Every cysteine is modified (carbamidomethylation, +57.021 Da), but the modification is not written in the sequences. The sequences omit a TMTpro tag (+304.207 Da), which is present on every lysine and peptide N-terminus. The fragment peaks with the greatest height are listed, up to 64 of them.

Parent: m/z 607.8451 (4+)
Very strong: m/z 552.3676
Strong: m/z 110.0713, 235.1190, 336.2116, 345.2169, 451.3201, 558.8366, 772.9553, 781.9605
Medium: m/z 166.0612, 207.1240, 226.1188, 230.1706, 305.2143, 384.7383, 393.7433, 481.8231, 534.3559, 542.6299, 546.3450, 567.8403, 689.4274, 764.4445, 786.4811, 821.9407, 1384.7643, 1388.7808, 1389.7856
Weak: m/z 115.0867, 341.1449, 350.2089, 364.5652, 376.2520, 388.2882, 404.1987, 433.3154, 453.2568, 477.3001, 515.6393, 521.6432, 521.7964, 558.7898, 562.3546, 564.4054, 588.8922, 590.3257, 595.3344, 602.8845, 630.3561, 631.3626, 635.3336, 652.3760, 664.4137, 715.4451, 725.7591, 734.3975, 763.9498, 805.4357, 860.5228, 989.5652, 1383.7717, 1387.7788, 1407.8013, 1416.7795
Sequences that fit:
1. RKS(+79.97)ELPQDPHTK [confident, 99%]
Share of listed intensity explained: 61%
Backbone bonds with an ion: 5 of 11
Protein match: Serine/threonine-protein phosphatase 2A 56 kDa regulatory subunit gamma isoform (PPP2R5C, Q13362)
Location: 495-506
Taxon: Homo sapiens
Peak assignments:
- 110.0713: imm H
- 207.1240: internal PH-CO
- 226.1188: internal PQ
- 235.1190: internal PH
- 305.2143: tag ion
- 336.2116: y(3)-H2O 2+
- 341.1449: internal PQD
- 345.2169: y(3) 2+
- 384.7383: y(4)-H2O 2+
- 393.7433: y(4) 2+
- 451.3201: y(1)
- 481.8231: b(3)-H3PO4 2+
- 534.3559: y(2)-H2O
- 546.3450: b(4)-H3PO4 2+
- 552.3676: y(2)
- 595.3344: b(4) 2+
- 602.8845: b(5)-H3PO4 2+
- 689.4274: y(3)
- 715.4451: b(7)-H3PO4 2+
- 772.9553: b(8)-H3PO4 2+
- 786.4811: y(4)
- 821.9407: b(8) 2+

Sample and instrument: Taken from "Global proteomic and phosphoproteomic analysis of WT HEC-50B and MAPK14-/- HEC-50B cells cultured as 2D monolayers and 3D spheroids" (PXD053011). Organism: Homo sapiens. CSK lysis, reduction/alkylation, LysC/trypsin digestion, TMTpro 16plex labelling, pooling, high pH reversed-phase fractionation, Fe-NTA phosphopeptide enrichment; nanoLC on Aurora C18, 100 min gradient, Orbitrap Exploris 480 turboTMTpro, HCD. Experimental condition: strain: HEC-50B; material: cells; time: 12 days culture; extract: phosphopeptides (Fe-NTA enrichment); mixed conditions: wild type and MAPK14 knockout, 2D monolayer and 3D spheroid; fraction: 4. Proteins were proteolysed with trypsin. Which instrument and fragmentation? Orbitrap Exploris 480 and HCD.